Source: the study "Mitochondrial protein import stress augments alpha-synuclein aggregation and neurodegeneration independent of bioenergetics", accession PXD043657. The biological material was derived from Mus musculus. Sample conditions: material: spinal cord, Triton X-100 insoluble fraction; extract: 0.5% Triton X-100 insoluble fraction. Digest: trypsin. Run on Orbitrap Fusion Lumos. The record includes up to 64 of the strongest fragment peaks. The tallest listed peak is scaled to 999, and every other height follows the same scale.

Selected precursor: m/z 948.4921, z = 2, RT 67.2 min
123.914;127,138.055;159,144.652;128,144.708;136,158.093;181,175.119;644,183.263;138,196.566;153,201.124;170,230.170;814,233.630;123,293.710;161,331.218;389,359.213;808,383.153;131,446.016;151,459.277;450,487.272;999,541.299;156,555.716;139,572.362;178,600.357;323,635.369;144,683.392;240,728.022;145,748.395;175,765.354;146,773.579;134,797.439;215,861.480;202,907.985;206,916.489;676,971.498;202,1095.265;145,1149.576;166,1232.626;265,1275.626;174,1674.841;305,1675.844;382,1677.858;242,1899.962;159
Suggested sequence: (tmt)-EQLM(ox)NSSLGSGTASLR (90%)
PTMs: a TMT 6/10/11-plex tag on the N-terminus and oxidation on M4
Theoretical neutral mass: 1894.9621 Da
Precursor error: +4.0 ppm
Protein's organism: Mus musculus
Measured neutral mass: 1894.970 Da
Fragment ions:
123.914;127 <?>,138.055;159 <?>,144.652;128 <?>,144.708;136 <?>,158.093;181 <y1-NH3>,175.119;644 <y1>,183.263;138 <?>,196.566;153 <?>,201.124;170 <SL internal>,230.170;814 <cleaved tag>,233.630;123 <?>,293.710;161 <?>,331.218;389 <a1>,359.213;808 <b1>,383.153;131 <?>,446.016;151 <?>,459.277;450 <a2>,487.272;999 <b2>,541.299;156 <?>,555.716;139 <?>,572.362;178 <a3>,600.357;323 <b3>,635.369;144 <?>,683.392;240 <b4-CH4SO>,728.022;145 <?>,748.395;175 <y8>,765.354;146 <?>,773.579;134 <?>,797.439;215 <b5-CH4SO>,861.480;202 <y9>,907.985;206 <?>,916.489;676 <prec-CH4SO^2+>,971.498;202 <b7-CH4SO>,1095.265;145 <?>,1149.576;166 <?>,1232.626;265 <y13-CH4SO>,1275.626;174 <?>,1674.841;305 <?>,1675.844;382 <?>,1677.858;242 <?>,1899.962;159 <?>